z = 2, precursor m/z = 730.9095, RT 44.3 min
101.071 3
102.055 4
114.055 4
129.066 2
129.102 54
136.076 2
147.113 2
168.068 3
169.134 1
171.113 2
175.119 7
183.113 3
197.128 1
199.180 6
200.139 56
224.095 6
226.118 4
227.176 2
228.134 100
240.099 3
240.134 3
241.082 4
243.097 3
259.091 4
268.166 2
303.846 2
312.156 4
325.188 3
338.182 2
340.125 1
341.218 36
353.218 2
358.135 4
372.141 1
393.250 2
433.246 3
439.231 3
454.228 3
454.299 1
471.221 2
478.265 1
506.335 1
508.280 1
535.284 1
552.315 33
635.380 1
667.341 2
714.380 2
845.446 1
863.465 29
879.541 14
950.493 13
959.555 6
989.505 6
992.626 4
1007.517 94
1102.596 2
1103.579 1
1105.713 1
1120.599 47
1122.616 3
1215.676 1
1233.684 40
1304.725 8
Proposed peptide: (+57.02)-VALIGSPVDLTYR
Reliability: 0.85
Alternatives: none found
Modified residues: carbamidomethylation on the N-terminus | Chemical formula: C66H109N17O20 | Theoretical neutral mass: 1459.8035 Da | Precursor error: +0.7 ppm | Share of listed intensity explained: 84% | Cleavages seen: 11 of 12 | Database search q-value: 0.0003 | Species: Mus musculus | Measured neutral mass: 1459.804 Da
Fragment ions: y1 175.119; y2 338.182; y3 439.231; y4 552.315; y5 667.341; y7 863.465; y8 950.493; y9 1007.517; y10 1120.599; y11 1233.684; y12 1304.725; b2 228.134; b3 341.218; b4 454.299; y4-NH3 535.284; y7-H2O 845.446; y9-H2O 989.505; y10-H2O 1102.596; y10-NH3 1103.579; y11-H2O 1215.676; a1 129.102; a2 200.139; int(PV-CO) 169.134; int(IG) 171.113; int(PV) 197.128; int(LI-CO) 199.180; int(LI) 227.176; int(PVD) 312.156; Imm-Y 136.076

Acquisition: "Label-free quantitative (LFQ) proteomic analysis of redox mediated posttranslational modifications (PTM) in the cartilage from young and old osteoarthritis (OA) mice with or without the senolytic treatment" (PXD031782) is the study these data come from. This one is from Mus musculus. Protein cleavage by trypsin. Instrument used: Q Exactive HF.